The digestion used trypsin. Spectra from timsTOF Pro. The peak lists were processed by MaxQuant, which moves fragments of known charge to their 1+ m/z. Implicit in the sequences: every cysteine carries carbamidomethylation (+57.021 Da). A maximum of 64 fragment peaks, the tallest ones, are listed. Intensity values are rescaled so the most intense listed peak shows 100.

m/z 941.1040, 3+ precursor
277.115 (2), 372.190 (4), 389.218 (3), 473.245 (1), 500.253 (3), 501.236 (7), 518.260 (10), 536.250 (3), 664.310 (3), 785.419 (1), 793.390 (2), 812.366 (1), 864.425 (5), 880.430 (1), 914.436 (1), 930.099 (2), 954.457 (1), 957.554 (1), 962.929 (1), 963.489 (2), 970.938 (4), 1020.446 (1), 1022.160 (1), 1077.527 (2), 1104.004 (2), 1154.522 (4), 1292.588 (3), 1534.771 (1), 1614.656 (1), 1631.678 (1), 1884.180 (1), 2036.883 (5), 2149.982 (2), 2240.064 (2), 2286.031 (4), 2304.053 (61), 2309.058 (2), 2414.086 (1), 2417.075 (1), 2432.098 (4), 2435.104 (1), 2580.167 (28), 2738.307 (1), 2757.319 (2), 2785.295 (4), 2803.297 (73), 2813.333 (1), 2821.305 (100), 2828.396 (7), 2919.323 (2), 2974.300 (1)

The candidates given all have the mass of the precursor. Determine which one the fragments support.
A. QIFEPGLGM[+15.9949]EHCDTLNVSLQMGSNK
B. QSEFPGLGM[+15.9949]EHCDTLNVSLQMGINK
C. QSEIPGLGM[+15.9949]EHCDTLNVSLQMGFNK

A, sequence QIFEPGLGM[+15.9949]EHCDTLNVSLQMGSNK.

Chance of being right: 98%
Annotated peaks:
536.25 y5+
664.31 y6+ +Q
864.43 y8+ +SL
963.49 y9+ +V
1077.53 y10+ +N
2036.88 y18+
2149.98 y19+ +L
1104.00 y20++ +G
2304.05 y21+ +P
2580.17 y23+ +FE
389.22 b3+ +QIF
518.26 b4+ +E
785.42 b7+ +PGL
1631.68 b14+
2286.03 b20+
2417.08 b21+ +M
473.25 y9-H2O++
372.19 b3-NH3+
500.25 b4-H2O+
501.24 b4-NH3+
1614.66 b14-NH3+
970.94 b17-NH3++
2821.31 precursor+